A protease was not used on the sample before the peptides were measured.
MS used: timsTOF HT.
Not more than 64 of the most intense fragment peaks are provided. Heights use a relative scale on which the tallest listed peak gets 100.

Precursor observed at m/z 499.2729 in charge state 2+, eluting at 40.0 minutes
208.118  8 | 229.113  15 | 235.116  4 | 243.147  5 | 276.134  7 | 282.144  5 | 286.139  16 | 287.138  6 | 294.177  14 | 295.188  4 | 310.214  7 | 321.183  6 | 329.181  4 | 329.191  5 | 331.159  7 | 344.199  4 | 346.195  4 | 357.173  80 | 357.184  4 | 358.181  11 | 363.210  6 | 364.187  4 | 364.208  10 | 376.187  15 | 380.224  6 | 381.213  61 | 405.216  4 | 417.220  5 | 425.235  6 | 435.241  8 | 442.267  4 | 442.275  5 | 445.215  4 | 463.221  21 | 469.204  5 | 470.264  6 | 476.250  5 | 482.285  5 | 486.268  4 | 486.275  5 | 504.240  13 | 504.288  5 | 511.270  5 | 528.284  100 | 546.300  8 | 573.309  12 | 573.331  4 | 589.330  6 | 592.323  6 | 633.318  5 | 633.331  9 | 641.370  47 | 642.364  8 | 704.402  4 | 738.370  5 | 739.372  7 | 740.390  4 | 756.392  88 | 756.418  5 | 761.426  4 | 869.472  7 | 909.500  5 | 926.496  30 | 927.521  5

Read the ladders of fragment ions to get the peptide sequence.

Precursor record: m/z 499.2729 | charge 2+ | neutral mass 996.531 Da.

y ladder, read from the C-terminal end, beginning with water plus a proton (19.018):
y2 294.177: +275.159 = tentatively F + K, order unknown
y3 381.213: +87.036 = S
y4 528.284: +147.071 = F
y5 641.370: +113.086 = L/I
y6 756.392: +115.022 = D
y7 869.472: +113.080 = L/I
y8 926.496: +57.024 = G
Between the last y ion and the whole peptide (MH+): 71.04 = A

b series (read from the N-terminus; start 1.007, a proton):
b? 357.173: +356.166 = a gap (residues unknown)
b? 470.264: +113.091 = L/I

From these steps alone: AGLDLFS[275.159]. L = Leu or Ile.

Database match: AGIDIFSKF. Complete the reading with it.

275.159 Da is KF, whose residues add up to 275.163.
Total: 996.528 Da calculated, 996.531 Da from the precursor.

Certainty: 0.99
Peak assignments: y2 at 294.177, y3 at 381.213, y4 at 528.284, y5 at 641.370, y5^2+ at 321.183, y6 at 756.392, y7 at 869.472, y7^2+ at 435.241, y8 at 926.496, b4 at 357.173, b5 at 470.264, y3-H2O at 363.210, y3-NH3 at 364.187, y6-H2O at 738.370, y6-NH3 at 739.372, a4 at 329.181, a5 at 442.267, internal-GID at 286.139, internal-DIF at 376.187, internal-DIFS at 463.221